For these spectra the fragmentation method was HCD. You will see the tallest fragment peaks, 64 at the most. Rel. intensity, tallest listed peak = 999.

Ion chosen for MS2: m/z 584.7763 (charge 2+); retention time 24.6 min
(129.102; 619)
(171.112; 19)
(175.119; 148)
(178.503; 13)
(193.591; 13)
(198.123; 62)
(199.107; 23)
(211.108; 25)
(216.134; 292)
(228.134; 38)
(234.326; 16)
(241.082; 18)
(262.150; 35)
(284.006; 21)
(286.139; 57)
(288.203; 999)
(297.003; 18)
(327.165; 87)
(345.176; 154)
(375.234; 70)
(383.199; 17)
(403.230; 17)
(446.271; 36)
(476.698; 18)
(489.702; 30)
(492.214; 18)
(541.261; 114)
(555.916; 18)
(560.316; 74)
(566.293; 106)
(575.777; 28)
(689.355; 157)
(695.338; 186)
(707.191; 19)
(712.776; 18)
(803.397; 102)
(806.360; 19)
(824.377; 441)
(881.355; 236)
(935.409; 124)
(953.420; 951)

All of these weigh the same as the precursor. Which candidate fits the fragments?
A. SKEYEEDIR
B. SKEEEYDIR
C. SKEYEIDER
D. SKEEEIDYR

Option B: SKEEEYDIR. Looking at matched b and y ions, we get 9 for A, 11 for B, 6 for C and 8 for D.

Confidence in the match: almost certain, 99%
Assigned peaks: 175.119 -> y1 +R, 288.203 -> y2 +I, 403.230 -> y3 +D, 566.293 -> y4 +Y, 695.338 -> y5 +E, 824.377 -> y6 +E, 953.420 -> y7 +E, 541.261 -> y8 2+ +K, 216.134 -> b2 +SK, 345.176 -> b3 +E, 881.355 -> b7, 806.360 -> y6-H2O, 935.409 -> y7-H2O, 198.123 -> b2-H2O, 199.107 -> b2-NH3, 327.165 -> b3-H2O, 575.777 -> precursor-H2O 2+